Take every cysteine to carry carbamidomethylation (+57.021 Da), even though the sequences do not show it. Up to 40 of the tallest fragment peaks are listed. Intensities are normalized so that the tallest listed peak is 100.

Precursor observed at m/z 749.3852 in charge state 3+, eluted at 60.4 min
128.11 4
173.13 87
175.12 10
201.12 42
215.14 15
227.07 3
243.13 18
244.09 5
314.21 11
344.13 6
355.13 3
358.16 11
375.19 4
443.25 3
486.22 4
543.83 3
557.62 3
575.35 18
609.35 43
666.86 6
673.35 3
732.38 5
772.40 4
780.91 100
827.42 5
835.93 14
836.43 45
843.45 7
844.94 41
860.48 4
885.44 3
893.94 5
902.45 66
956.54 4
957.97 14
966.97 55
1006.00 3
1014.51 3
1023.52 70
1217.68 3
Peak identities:
ion	m/z
a(2)	173.13
y(1)	175.12
b(2)	201.12
internal LE-CO	215.14
internal LE	243.13
internal DQ	244.09
b(3)	314.21
internal PMD	344.13
internal LED	358.16
b(4)	443.25
internal LEDQ	486.22
y(9)²⁺	543.83
y(4)	575.35
y(10)²⁺	609.35
y(11)²⁺	666.86
y(12)²⁺	732.38
y(13)-NH3²⁺	772.40
y(13)²⁺	780.91
y(14)-H2O²⁺	835.93
y(14)-NH3²⁺	836.43
y(7)-NH3	843.45
y(14)²⁺	844.94
y(7)	860.48
y(15)-NH3²⁺	893.94
y(15)²⁺	902.45
y(8)-NH3	956.54
y(16)-H2O²⁺	957.97
y(16)²⁺	966.97
y(17)-H2O²⁺	1014.51
y(17)²⁺	1023.52
y(10)	1217.68
Proposed sequence: SILEDQPMDMLLGLDMLRR
Assignment confidence: 0.99
Chemical formula: C95H164N26O30S3; Mass error: +3.1 ppm; From protein: Protein DDI1 homolog 1 (DDI1, Q8WTU0); Protein positions: 319-337; Taxon: Homo sapiens; Order taken from the database: S1-I2, G13-D15, M16-R18

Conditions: This sample is of Homo sapiens origin. MS2 fragmentation method: HCD.